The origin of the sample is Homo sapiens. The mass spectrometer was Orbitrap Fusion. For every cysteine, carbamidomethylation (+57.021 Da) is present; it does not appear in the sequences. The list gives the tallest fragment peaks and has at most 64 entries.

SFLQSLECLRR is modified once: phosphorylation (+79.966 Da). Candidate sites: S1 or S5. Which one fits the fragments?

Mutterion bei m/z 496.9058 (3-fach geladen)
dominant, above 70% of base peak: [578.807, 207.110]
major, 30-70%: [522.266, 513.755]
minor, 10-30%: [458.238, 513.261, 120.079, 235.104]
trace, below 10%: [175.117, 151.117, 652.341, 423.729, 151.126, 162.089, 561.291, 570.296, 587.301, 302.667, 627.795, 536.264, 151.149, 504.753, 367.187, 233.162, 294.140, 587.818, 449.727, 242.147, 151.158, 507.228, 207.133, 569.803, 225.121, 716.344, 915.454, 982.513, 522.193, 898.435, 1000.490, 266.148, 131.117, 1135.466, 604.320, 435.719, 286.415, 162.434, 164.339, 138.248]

b2 at 235.104, y7^2 at 507.228 and y9^2 at 627.795 will fit S5 but will not fit S1. The modified residue is S5: SFLQS[Phospho]LECLRR.

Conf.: 99%
Ions assigned: 120.079 F immonium | 175.117 y1 | 207.110 a2 | 235.104 b2 | 242.147 int. LQ | 302.667 y4^2 | 367.187 y5^2 | 423.729 y6^2 | 458.238 b4-H2O | 507.228 y7^2 | 522.266 y8-H3PO4^2 | 578.807 y9-H3PO4^2 | 587.301 y4-NH3 | 604.320 y4 | 627.795 y9^2 | 652.341 y10-H3PO4^2 | 716.344 y5-NH3